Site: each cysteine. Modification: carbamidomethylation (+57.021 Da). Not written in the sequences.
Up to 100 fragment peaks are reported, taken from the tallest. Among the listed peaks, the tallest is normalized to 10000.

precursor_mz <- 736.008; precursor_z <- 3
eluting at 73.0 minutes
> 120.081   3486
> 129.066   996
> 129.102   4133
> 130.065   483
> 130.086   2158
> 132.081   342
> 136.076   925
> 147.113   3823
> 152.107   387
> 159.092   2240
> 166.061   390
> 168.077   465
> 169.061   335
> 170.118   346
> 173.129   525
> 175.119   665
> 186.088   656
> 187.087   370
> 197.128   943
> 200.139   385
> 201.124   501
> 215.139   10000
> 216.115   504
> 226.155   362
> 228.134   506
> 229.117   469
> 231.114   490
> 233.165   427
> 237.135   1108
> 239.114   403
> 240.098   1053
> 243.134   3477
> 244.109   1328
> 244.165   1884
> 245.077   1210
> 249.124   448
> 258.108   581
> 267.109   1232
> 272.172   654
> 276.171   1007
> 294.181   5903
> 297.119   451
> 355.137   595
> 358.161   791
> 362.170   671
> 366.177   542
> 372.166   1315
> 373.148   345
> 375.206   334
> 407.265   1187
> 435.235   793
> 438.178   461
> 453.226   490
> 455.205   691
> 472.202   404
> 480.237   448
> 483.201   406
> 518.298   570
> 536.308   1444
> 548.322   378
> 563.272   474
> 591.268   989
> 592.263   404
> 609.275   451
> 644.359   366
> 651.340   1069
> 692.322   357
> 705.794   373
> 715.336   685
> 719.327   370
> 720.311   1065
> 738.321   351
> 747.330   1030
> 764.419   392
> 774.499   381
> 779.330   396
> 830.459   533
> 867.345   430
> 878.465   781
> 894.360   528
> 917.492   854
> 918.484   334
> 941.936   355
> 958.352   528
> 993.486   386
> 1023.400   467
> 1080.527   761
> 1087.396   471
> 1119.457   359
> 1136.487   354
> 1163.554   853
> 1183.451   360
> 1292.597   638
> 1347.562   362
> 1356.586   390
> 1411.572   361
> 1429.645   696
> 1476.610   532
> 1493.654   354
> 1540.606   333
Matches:
  LEQGWVHEM(+15.99)SDNLDEIFK, 0.99
Formula: C97H144N24O33S
Theoretical neutral mass: 2205.0048 Da
Intensity explained: 67%
Backbone bonds with an ion: 12 of 17
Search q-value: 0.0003
Measured neutral mass: 2205.002 Da
Stretches of unproven order: L1-E2, Q3-V6, E8-M9
Identified fragments: 120.081 (imm. F) | 129.102 (y1-H2O) | 130.086 (y1-NH3) | 147.113 (y1) | 159.092 (imm. W) | 186.088 (QG internal) | 200.139 (NL-CO internal) | 201.124 (LD-CO internal) | 215.139 (a2) | 216.115 (GW-CO internal) | 228.134 (NL internal) | 229.117 (LD internal) | 237.135 (VH internal) | 239.114 (HE-CO internal) | 240.098 (EQ-H2O internal) | 243.134 (b2) | 244.109 (GW internal) | 245.077 (DE internal) | 258.108 (EQ internal) | 267.109 (HE internal) | 276.171 (y2-H2O) | 294.181 (y2) | 358.161 (LDE internal) | 366.177 (VHE internal) | 372.166 (QGW internal) | 407.265 (y3) | 472.202 (NLDE internal) | 480.237 (GWVH internal) | 518.298 (y4-H2O) | 536.308 (y4) | 651.340 (y5) | 715.336 (y12-CH4SO^2) | 738.321 (y12-H2O^2) | 747.330 (y12^2) | 764.419 (y6) | 878.465 (y7) | 993.486 (y8) | 1080.527 (y9) | 1163.554 (y10-CH4SO) | 1292.597 (y11-CH4SO) | 1356.586 (y11) | 1476.610 (y12-NH3) | 1493.654 (y12)

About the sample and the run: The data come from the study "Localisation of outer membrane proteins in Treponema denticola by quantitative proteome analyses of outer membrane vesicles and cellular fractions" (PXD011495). This one is from Treponema denticola ATCC 35405. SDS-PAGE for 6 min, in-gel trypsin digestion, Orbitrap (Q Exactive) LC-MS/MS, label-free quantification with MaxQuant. Enzyme used for proteolysis: trypsin. Spectrometer: Q Exactive.